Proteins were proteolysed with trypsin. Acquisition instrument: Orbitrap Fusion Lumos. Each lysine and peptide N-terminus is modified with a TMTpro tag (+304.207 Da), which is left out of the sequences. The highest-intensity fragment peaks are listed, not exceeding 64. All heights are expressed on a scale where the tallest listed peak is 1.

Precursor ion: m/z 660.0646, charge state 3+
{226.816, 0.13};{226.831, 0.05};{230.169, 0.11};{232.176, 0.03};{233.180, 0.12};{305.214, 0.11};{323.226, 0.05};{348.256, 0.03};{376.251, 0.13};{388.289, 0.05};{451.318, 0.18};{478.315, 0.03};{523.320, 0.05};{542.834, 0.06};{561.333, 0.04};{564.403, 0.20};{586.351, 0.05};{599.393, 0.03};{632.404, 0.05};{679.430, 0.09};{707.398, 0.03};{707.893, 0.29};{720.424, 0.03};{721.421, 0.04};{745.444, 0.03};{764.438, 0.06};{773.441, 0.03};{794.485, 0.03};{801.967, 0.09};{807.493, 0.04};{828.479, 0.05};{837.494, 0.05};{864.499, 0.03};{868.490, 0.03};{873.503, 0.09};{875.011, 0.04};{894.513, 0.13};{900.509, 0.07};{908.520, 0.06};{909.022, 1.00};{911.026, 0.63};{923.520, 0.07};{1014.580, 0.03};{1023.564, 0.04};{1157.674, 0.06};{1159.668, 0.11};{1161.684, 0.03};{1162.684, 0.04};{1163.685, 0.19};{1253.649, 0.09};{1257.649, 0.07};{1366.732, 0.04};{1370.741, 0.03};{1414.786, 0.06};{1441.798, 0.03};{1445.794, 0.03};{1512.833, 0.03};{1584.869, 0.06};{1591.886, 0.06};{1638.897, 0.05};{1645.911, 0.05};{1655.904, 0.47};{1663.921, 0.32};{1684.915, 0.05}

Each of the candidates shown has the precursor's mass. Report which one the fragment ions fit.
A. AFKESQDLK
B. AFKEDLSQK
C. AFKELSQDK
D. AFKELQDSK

A; AFKESQDLK. b and y ions with a match: 15 for A, 9 for B, 9 for C and 9 for D.

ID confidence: 99%
Fragment matches: cleaved tag 305.214, a(1) 348.256, b(1) 376.251, y(1) 451.318, b(3)^2 478.315, b(2) 523.320, b(4)^2 542.834, y(2) 564.403, b(5)^2 586.351, y(3) 679.430, b(7)^2 707.893, b(8)^2 764.438, y(8)^2 801.967, y(4) 807.493, y(5) 894.513, y(6) 1023.564, b(7) 1414.786